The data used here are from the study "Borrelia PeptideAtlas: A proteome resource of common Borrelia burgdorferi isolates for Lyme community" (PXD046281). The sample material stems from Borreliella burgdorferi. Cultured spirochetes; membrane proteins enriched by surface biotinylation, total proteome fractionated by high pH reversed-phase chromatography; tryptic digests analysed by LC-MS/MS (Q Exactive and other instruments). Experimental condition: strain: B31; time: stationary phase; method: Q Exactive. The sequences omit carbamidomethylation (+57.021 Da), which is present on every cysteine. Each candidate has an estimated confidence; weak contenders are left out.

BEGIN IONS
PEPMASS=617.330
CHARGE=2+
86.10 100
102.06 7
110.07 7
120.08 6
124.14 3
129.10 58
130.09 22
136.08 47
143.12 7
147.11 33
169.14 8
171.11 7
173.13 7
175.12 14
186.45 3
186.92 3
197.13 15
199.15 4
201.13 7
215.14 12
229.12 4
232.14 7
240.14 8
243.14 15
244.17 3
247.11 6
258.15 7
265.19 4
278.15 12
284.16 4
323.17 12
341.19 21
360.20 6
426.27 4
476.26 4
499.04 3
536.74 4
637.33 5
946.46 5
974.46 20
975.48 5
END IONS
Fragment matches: nothing assigned
Ranking: no reliable match
Neutral mass: 1232.645 Da